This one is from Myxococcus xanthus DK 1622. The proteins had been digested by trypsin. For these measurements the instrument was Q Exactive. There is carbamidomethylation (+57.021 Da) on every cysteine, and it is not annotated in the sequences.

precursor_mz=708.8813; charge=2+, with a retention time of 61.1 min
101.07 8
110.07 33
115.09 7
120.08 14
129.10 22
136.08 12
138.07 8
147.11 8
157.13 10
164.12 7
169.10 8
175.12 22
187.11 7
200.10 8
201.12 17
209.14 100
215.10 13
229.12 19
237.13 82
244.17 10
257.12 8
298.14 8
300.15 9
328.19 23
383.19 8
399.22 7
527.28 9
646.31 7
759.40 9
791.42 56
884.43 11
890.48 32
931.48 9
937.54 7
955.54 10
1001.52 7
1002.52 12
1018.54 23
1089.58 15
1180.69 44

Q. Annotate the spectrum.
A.
mz,ion
175.12,y(1)+ +R
791.42,y(7)+
890.48,y(8)+ +V
1018.54,y(9)+ +Q
1089.58,y(10)+ +A
215.10,b(2)+ +VD
328.19,b(3)+ +L
399.22,b(4)+ +A
527.28,b(5)+ +Q
1001.52,y(9)-NH3+
187.11,a(2)+
300.15,int. DLA
101.07,Imm-Q
120.08,Imm-F

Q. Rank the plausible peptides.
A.
#1 VDLAQVGNAQVFR | confident, 99%

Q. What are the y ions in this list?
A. y1, y7, y8, y9 and y10.

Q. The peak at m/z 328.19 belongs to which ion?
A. The ion observed at m/z 328.19 is b(3)+. It represents the first 3 residues (VDL), charge 1+.

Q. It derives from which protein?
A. Immunity MXAN-0049 protein domain-containing protein (MXAN_0118, Q1DG22), residues 147 to 159.